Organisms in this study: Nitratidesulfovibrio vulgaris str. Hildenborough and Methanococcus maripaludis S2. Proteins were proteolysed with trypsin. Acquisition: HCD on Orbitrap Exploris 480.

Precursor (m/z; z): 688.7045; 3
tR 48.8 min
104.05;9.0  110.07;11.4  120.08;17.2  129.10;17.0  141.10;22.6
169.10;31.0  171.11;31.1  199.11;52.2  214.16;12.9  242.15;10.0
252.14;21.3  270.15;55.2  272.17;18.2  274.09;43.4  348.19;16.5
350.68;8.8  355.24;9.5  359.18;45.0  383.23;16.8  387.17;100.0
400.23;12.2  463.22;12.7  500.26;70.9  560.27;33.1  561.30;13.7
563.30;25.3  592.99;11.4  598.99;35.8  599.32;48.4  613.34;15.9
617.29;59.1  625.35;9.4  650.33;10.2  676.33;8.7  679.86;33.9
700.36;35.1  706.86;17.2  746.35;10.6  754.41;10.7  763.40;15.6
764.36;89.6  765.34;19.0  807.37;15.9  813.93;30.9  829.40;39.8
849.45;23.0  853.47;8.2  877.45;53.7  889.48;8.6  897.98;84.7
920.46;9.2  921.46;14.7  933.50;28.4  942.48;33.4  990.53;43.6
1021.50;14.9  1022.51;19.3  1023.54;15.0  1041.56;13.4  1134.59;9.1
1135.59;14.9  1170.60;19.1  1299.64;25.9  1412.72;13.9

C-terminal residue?
Arginine (R).

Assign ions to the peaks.
y2 (272.17), y3 (400.23), y4 (563.30), y5 (700.36), y5^2+ (350.68), y6 (829.40), y7 (942.48), y8 (1041.56), y9 (1170.60), y10 (1299.64), y10^2+ (650.33), y11 (1412.72), y11^2+ (706.86), y12^2+ (763.40), y13^2+ (813.93), y14^2+ (849.45), y15^2+ (897.98), y15^3+ (598.99), y16^2+ (933.50), b2 (199.11), b3 (270.15), b10 (1023.54), y12-H2O^2+ (754.41), b3-H2O (252.14), a2 (171.11), a3 (242.15), internal PATL (383.23), internal PATLLE (625.35), imm H (110.07), y15^3+ 13C (599.32)

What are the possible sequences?
TPAPATLLEEVIEHYQPR - 99%